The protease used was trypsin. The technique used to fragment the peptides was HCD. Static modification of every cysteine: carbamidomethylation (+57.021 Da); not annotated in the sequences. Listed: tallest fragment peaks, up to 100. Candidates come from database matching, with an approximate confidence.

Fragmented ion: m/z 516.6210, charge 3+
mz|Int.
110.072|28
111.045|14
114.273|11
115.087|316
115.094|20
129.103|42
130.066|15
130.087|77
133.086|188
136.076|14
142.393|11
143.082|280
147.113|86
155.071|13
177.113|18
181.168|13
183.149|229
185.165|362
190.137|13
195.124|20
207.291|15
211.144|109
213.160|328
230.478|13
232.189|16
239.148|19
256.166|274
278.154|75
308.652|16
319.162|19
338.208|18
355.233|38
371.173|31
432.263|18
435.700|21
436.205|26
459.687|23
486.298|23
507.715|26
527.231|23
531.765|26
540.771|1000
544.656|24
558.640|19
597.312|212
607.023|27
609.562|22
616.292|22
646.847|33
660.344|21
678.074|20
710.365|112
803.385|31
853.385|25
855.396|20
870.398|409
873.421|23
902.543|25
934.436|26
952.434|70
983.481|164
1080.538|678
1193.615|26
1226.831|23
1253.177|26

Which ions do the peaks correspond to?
{"147.113": "y1 +K", "278.154": "y2 +M", "710.365": "y5 +FRE", "870.398": "y6 +C", "435.700": "y6^2+", "983.481": "y7 +I", "1080.538": "y8 +P", "540.771": "y8^2+", "1193.615": "y9 +I", "597.312": "y9^2+", "646.847": "y10^2+ +V", "143.082": "b1 +[Carbamyl]-V", "256.166": "b2 +L", "355.233": "b3 +V", "129.103": "y1-18", "130.087": "y1-17", "531.765": "y8-18^2+", "115.087": "a1", "183.149": "internal-IP-28", "185.165": "internal-LV-28", "211.144": "internal-IP", "213.160": "internal-LV", "371.173": "internal-PIC", "803.385": "internal-PICFRE"}

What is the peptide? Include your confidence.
{"[Carbamyl]-VLVIPICFREMK": "confident"}

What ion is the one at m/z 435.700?
What appears at m/z 435.700 is y6^2+, namely the last 6 residues (CFREMK), charge 2+.

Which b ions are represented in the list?
b1, b2 and b3.

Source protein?
Leucine-rich repeat and calponin homology domain-containing protein 1 (LRCH1, Q9Y2L9), residues 245 to 256.